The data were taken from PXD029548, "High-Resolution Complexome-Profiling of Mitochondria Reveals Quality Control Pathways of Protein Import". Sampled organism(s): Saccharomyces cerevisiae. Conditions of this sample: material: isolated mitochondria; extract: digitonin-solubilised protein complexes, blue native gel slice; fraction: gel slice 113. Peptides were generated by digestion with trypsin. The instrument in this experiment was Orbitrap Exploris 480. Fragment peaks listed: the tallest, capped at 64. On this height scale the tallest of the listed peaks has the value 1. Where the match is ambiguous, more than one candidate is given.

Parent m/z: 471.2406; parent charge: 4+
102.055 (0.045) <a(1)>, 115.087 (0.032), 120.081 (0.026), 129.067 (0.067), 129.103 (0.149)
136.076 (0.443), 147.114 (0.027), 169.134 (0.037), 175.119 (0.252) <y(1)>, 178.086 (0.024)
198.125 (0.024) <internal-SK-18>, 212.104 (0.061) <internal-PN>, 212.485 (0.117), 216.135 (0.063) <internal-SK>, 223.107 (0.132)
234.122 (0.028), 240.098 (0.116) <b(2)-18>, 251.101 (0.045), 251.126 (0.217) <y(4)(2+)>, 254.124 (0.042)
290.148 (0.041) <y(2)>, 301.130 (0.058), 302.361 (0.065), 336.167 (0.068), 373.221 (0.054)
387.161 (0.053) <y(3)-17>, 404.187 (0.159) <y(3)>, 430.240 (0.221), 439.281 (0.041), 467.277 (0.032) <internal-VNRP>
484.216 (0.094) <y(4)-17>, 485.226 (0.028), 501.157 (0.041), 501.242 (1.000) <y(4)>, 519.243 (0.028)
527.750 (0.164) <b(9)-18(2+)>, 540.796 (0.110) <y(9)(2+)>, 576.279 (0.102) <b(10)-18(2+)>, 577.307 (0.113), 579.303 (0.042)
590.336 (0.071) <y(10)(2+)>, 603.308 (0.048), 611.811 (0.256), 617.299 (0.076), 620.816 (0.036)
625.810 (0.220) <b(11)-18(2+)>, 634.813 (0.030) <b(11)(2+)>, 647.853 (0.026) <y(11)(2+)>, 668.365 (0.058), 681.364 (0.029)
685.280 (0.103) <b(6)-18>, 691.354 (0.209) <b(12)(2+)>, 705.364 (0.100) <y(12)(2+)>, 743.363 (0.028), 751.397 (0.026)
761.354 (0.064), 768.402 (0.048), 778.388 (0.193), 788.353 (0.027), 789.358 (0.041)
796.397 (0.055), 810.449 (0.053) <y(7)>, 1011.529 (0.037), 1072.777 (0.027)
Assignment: EQSKDDVNRPVIPNDR (99%)
Mods: none
Chemical formula: C77H128N26O29
Monoisotopic mass: 1880.9341 Da
Precursor error: -0.4 ppm
Explained intensity: 53%
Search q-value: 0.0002
Organism: Saccharomyces cerevisiae
Observed mass: 1880.933 Da